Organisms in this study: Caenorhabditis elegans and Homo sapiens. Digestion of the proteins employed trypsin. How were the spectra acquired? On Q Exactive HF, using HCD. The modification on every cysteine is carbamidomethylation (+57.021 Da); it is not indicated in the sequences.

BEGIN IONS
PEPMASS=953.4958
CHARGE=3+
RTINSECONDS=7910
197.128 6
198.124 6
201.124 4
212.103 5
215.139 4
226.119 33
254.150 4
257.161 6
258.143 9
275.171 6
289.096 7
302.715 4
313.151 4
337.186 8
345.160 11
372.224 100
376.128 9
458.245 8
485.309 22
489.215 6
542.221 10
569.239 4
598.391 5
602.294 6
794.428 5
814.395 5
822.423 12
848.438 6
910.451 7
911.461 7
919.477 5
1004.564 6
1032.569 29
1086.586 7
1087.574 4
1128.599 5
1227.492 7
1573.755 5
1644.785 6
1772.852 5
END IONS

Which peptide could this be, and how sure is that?
AICLLNHPIPNTNDAQSCQIIIPQK
Certainty: 99%

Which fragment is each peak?
372.224 -> y3, 226.119 -> int. PQ, 1032.569 -> b9, 485.309 -> y4, 822.423 -> b7, 345.160 -> b3, 542.221 -> int. PNTND, 376.128 -> int. QSC, 258.143 -> y2-NH3, 458.245 -> b4, 289.096 -> int. CQ, 1086.586 -> y9, 257.161 -> y2-H2O, 1004.564 -> a9, 275.171 -> y2, 198.124 -> int. PQ-CO, 1644.785 -> b15, 489.215 -> int. SCQI, 212.103 -> int. PN, 1573.755 -> b14, 919.477 -> b8, 1772.852 -> b16, 794.428 -> a7, 814.395 -> b15-NH3²⁺, 598.391 -> y5, 313.151 -> int. PNT, 1087.574 -> y19²⁺

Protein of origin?
Rab GDP dissociation inhibitor (gdi-1, Q2V4S2, Caenorhabditis elegans), residues 301 to 325.

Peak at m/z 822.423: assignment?
m/z 822.423 is identified as b7, representing the first 7 residues (AICLLNH), charge 1+.

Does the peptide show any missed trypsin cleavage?
Zero missed sites.